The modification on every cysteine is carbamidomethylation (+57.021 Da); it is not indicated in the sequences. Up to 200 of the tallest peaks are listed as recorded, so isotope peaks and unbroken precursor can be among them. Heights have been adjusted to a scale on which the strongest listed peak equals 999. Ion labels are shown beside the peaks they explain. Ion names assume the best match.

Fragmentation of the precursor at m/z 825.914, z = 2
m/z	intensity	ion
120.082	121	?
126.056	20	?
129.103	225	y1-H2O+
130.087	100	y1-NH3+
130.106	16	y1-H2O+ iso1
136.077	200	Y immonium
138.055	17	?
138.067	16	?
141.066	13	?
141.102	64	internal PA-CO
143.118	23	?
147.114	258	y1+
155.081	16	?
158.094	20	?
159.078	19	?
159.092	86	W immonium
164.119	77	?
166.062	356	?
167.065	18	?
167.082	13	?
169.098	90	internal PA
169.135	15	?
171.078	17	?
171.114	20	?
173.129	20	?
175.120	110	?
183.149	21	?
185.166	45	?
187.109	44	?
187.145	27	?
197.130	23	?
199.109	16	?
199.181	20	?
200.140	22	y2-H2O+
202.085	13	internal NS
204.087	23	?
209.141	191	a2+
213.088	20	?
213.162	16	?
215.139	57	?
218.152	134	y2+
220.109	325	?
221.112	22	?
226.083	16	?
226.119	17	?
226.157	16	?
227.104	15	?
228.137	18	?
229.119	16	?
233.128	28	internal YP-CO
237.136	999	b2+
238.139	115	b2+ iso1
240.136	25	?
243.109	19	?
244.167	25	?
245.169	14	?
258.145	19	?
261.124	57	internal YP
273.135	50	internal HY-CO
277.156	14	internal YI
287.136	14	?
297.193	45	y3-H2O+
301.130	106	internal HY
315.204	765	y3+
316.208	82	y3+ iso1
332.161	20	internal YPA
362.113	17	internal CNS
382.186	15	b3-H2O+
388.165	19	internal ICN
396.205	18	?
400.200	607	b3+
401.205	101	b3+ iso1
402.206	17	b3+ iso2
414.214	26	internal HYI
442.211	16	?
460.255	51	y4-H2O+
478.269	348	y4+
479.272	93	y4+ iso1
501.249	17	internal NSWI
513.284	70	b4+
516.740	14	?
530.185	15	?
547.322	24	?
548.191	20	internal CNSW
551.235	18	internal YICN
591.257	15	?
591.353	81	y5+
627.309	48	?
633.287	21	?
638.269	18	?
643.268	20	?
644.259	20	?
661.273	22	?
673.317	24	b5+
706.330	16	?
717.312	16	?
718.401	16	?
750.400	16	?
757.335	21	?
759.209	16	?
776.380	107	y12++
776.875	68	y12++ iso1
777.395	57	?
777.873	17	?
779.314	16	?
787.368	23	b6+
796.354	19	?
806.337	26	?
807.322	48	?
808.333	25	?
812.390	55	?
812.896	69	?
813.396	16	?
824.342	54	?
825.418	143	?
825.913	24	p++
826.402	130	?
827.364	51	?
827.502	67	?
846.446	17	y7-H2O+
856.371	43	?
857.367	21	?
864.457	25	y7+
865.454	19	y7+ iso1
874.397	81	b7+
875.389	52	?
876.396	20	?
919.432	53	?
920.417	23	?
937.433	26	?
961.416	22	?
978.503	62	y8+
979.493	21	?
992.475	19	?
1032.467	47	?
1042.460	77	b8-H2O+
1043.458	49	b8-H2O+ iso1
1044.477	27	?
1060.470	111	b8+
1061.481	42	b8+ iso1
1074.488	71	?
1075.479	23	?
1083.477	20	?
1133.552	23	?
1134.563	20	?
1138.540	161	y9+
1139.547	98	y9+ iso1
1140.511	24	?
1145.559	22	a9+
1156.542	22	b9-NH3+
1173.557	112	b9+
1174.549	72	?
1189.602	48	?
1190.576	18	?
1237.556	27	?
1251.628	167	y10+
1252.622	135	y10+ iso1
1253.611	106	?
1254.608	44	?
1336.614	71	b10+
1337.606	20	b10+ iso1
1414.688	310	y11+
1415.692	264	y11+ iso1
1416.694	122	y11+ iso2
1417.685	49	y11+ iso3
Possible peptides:
1. VHYICNSWIYPAK [secure]
Mods: only the fixed ones; Matched intensity: 66%; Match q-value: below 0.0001

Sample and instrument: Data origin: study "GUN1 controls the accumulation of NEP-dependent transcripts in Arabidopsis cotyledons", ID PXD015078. The analysed material came from Arabidopsis thaliana. Recorded for this sample: strain: Col-0; genotype: wild type; material: seedlings (cotyledons); treatment: lincomycin; time: 6 days after sowing; extract: soluble protein fraction. Proteins were proteolysed with trypsin. Source instrument: Q Exactive.